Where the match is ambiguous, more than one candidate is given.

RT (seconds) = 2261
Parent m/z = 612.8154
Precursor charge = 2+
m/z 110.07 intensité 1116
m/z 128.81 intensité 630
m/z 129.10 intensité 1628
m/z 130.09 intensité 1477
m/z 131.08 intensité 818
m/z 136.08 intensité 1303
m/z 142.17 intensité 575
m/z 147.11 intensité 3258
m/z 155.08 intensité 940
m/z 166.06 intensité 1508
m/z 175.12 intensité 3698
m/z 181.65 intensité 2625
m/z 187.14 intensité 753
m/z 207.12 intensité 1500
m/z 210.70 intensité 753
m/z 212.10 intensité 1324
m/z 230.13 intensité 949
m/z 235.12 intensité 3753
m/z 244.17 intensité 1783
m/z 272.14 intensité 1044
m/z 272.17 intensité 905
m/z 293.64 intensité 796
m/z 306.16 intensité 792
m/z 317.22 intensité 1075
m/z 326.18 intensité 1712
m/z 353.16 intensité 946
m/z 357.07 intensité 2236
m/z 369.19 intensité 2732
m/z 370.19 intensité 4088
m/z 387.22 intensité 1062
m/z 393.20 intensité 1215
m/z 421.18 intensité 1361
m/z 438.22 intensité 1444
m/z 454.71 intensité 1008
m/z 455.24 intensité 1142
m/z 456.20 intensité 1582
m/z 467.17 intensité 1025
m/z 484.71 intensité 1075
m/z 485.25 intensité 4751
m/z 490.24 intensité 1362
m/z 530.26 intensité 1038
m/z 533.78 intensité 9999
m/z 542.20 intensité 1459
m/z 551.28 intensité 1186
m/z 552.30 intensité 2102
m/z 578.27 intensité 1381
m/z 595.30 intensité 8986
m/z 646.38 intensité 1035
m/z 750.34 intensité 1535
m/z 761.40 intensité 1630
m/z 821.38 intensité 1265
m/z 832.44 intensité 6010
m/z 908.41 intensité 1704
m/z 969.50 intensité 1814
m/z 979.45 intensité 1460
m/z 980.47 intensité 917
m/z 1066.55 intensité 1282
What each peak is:
- 110.07: immonium H
- 129.10: y(1)-H2O
- 130.09: y(1)-NH3
- 131.08: a(2)
- 147.11: y(1)
- 317.22: y(3)
- 421.18: int. PHAD
- 454.71: b(9)(2+)
- 485.25: y(9)(2+)
- 533.78: y(10)(2+)
- 646.38: y(6)
- 761.40: y(7)
- 832.44: y(8)
- 908.41: b(9)
- 969.50: y(9)
- 979.45: b(10)
- 1066.55: y(10)
Proposed peptide: SAPHADSIEAVK (confident, 99%)
PTMs: none | Molecular formula: C52H85N15O19 | Theoretical neutral mass: 1223.6146 Da | Precursor error: +1.3 ppm | Bonds covered: 8 of 11 | Species: Mycobacterium tuberculosis | Order taken from the database: S1-A2, S7-E9

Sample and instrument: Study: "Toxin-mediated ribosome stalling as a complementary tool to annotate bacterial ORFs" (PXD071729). The sample analysed here came from Mycobacterium tuberculosis H37Rv. Digested with trypsin. Acquired on Orbitrap Eclipse.